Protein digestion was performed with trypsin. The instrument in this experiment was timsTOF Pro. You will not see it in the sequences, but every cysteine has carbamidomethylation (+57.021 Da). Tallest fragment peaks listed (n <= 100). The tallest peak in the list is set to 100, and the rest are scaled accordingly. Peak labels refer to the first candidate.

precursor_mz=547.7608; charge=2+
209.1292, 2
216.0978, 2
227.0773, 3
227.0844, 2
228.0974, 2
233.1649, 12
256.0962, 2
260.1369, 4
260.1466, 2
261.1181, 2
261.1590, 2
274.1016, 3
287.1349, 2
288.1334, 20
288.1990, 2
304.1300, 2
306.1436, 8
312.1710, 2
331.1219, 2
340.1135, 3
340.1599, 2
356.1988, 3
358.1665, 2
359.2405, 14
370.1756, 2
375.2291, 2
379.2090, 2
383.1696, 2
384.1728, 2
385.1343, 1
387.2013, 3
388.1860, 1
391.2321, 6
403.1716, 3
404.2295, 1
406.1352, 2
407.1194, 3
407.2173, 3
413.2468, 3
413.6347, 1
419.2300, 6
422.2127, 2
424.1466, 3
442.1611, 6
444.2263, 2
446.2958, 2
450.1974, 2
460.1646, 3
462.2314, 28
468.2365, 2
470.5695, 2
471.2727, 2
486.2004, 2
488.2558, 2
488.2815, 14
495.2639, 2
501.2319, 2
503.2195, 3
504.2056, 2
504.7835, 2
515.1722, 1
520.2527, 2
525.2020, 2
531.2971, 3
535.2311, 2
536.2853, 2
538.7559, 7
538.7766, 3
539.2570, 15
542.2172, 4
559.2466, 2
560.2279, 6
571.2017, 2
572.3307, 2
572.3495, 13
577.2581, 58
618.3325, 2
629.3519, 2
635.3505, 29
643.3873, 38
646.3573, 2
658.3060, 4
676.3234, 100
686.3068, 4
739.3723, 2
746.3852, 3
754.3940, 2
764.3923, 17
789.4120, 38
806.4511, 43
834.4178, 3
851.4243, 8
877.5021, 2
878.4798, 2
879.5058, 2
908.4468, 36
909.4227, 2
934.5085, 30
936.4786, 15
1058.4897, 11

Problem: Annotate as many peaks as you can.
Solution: y2 (288.1990) | y3 (359.2405) | y4 (488.2815) | y5 (635.3505) | y6 (764.3923) | y7 (851.4243) | y8 (908.4468) | b4 (331.1219) | b5 (460.1646) | y6-H2O (746.3852) | b5-H2O (442.1611) | a3 (216.0978) | precursor-H2O++ (538.7559)

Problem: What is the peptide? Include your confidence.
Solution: GEGSEFEALR, very strong
Probable second peptide in the scan: SAGAYAQLVGR, 2+, precursor 546.79. Ions: b4 (287.1349) | b5 (450.1974) | y5 (572.3495) | y6 (643.3873) | y7 (806.4511) | y9 (934.5085)